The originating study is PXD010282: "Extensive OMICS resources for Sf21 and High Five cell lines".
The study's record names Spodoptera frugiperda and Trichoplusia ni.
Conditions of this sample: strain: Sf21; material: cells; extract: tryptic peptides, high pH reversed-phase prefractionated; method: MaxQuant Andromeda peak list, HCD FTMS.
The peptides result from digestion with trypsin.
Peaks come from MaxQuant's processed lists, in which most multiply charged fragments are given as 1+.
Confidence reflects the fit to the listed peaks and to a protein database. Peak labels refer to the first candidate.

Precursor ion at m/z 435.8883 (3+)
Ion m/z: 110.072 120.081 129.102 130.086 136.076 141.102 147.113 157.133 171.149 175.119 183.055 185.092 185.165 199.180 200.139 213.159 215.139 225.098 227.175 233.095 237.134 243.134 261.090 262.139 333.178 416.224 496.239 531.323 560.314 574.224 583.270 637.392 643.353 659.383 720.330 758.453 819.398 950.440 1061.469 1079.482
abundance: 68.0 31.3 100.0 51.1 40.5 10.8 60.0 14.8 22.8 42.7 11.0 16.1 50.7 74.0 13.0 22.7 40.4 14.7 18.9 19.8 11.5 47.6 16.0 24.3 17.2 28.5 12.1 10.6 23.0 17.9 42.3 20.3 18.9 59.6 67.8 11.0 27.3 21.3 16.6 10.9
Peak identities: [(147.113, "y_1"), (262.139, "y_2"), (333.178, "y_3"), (496.239, "y_4"), (583.270, "y_5"), (720.330, "y_6"), (819.398, "y_7"), (950.440, "y_8"), (1079.482, "y_9"), (227.175, "b_2"), (129.102, "y_1-H2O"), (130.086, "y_1-NH3"), (1061.469, "y_9-H2O"), (199.180, "a_2"), (215.139, "int. LE-CO"), (225.098, "int. HS"), (233.095, "int. EM-CO"), (237.134, "int. VH"), (243.134, "int. LE"), (261.090, "int. EM"), (110.072, "imm. H"), (136.076, "imm. Y")]
Possible identities:
- ILEMVHSYADK [0.99]
Modified residues: none; Elemental formula: C58H92N14O18S; Mass error: -0.3 ppm; Explained intensity: 65%; Backbone bonds with an ion: 9 of 10; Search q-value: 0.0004; Precursor neutral mass: 1304.643 Da; Order taken from the database: none